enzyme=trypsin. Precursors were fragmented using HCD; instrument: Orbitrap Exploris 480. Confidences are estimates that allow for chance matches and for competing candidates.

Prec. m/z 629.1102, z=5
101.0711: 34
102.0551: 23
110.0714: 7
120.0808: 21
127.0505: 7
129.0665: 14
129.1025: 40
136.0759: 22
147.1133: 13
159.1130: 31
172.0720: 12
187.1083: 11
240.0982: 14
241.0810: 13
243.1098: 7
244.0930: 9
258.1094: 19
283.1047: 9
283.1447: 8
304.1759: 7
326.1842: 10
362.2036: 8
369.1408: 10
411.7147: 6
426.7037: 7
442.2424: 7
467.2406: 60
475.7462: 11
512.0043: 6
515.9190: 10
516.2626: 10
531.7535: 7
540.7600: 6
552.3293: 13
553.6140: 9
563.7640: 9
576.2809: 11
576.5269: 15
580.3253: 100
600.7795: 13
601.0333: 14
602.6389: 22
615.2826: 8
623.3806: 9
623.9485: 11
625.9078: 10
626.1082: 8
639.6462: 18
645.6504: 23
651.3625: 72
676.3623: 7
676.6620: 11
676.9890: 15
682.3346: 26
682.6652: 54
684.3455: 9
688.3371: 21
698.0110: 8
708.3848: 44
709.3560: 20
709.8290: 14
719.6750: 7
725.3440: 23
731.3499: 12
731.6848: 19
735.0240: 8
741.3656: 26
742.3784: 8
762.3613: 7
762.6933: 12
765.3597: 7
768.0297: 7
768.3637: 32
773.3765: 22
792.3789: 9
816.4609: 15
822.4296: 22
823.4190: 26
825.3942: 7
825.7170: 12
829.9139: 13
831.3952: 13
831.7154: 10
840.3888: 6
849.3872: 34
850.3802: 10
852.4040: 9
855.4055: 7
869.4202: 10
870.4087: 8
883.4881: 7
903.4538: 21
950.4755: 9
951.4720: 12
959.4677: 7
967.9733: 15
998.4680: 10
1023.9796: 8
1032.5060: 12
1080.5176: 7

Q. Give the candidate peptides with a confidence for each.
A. RFYLAGNQEQEFLKYQQEQGGHQSQK
P(correct): 99%

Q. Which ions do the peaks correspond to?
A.
147.1133 y1
362.2036 y3
684.3455 y6
741.3656 y7
869.4202 y8
998.4680 y9
563.7640 y10²⁺
773.3765 y13²⁺
515.9190 y13³⁺
829.9139 y14²⁺
553.6140 y14³⁺
903.4538 y15²⁺
602.6389 y15³⁺
967.9733 y16²⁺
645.6504 y16³⁺
688.3371 y17³⁺
731.3499 y18³⁺
304.1759 b2
467.2406 b3
580.3253 b4
651.3625 b5
326.1842 b5²⁺
708.3848 b6
822.4296 b7
411.7147 b7²⁺
950.4755 b8
475.7462 b8²⁺
129.1025 y1-H2O
852.4040 y8-NH3
426.7037 y8-NH3²⁺
959.4677 y16-NH3²⁺
531.7535 b9-NH3²⁺
552.3293 a4
129.0665 int(AG)
172.0720 int(GN)
240.0982 int(QE-H2O)
243.1098 int(NQ)
258.1094 int(QE)
101.0711 imm. Q
102.0551 imm. E
110.0714 imm. H
120.0808 imm. F
136.0759 imm. Y
731.6848 y18³⁺+i

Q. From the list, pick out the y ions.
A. y1, y3, y6, y7, y8, y9, y10, y13, y14, y15, y16, y17 and y18.

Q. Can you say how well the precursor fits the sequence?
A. Against the calculated m/z of 629.1086, the error is +2.6 ppm.

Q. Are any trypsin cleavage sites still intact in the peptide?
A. The number of missed sites is 2: after R1 and K14.